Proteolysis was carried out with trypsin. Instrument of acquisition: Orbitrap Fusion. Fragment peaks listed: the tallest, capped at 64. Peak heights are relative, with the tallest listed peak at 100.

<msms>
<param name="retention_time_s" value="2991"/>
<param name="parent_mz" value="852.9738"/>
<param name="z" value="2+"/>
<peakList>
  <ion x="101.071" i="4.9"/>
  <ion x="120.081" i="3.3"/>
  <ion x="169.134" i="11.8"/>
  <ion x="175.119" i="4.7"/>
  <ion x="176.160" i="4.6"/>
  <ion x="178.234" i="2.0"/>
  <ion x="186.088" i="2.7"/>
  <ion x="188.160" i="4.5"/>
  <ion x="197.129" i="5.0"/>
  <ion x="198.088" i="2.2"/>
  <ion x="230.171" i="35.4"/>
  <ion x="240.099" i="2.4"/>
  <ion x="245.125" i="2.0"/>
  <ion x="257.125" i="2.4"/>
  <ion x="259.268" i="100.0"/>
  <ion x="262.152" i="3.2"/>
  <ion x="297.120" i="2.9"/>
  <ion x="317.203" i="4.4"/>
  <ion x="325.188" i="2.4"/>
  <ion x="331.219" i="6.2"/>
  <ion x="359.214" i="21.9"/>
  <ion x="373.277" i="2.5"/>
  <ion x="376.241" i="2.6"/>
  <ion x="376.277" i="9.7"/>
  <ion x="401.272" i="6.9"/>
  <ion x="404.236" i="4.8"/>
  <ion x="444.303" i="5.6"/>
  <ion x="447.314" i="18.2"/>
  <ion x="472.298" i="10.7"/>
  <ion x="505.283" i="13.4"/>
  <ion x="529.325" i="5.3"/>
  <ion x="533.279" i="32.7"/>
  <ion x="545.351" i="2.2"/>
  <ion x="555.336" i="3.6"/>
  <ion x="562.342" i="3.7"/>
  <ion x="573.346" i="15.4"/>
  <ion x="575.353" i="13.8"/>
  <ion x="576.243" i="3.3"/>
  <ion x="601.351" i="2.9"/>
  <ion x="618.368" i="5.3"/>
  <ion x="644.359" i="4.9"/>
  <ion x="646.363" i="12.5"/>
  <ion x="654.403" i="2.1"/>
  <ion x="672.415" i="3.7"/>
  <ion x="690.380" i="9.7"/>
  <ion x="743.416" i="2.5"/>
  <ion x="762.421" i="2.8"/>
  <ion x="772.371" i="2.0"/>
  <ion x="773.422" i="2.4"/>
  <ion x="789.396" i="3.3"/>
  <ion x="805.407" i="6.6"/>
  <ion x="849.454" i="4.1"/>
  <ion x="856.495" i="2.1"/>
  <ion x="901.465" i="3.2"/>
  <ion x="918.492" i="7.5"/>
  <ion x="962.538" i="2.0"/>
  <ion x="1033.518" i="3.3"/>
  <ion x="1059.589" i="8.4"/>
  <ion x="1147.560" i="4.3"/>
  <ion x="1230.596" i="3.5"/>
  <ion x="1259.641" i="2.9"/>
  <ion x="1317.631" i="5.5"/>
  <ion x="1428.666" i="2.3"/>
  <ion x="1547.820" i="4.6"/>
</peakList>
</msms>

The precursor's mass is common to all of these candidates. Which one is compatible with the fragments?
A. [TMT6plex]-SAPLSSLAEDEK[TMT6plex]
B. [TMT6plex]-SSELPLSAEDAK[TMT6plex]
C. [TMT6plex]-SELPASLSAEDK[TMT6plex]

The answer is B.

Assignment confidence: 99%
Interpreted peaks:
230.171	tag ion
533.279	b(3)
447.314	y(2)
505.283	a(3)
646.363	b(4)
376.277	y(1)
1059.589	y(8)
618.368	a(4)
404.236	b(2)
317.203	b(1)
849.454	y(6)
562.342	y(3)
762.421	y(5)
376.241	a(2)
743.416	b(5)
856.495	b(6)
962.538	y(7)